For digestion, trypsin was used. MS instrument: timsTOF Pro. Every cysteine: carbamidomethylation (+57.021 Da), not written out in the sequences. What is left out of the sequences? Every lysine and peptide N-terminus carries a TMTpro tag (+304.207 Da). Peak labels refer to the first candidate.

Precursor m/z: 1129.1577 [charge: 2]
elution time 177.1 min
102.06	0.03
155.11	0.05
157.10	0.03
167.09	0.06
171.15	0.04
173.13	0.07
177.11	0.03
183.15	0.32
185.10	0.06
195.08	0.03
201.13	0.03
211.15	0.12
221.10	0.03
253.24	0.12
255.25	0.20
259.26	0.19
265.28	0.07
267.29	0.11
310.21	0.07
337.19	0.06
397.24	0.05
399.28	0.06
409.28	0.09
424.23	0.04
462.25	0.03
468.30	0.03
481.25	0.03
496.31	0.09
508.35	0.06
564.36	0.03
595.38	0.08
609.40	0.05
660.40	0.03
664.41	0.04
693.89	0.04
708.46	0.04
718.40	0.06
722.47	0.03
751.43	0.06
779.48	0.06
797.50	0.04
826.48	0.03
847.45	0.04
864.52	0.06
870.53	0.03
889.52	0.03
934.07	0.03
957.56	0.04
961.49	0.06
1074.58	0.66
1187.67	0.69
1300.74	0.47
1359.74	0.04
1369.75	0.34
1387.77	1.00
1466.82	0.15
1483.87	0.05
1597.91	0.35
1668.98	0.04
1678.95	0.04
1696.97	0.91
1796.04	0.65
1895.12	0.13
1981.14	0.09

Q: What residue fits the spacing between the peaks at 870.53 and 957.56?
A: The residue mass of serine (S) is 87.03, which matches the gap of 87.03.

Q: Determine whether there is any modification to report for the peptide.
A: No modifications to list.

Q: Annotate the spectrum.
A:
| m/z | ion |
|---|---|
| 102.06 | immonium E |
| 183.15 | int. PL-CO |
| 211.15 | int. PL |
| 310.21 | int. PLV |
| 397.24 | int. SPLV |
| 409.28 | int. PLVV |
| 462.25 | y5 |
| 508.35 | int. PLVVV |
| 595.38 | int. PLVVVS |
| 660.40 | y7 |
| 718.40 | b4 |
| 847.45 | b5 |
| 870.53 | y9 |
| 957.56 | y10 |
| 961.49 | b6 |
| 1074.58 | b7 |
| 1187.67 | b8 |
| 1300.74 | b9 |
| 1369.75 | b10-H2O |
| 1387.77 | b10 |
| 1466.82 | b11-H2O |
| 1597.91 | b12 |
| 1668.98 | a13 |
| 1678.95 | b13-H2O |
| 1696.97 | b13 |
| 1796.04 | b14 |
| 1895.12 | b15 |

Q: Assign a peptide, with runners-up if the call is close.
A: DQAVENILLSPLVVVSSLG
Match confidence: 99%

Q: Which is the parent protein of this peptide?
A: Serpin H1 (A0A8C2N2D8), residues 60 to 78.

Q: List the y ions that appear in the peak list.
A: y5, y7, y9 and y10.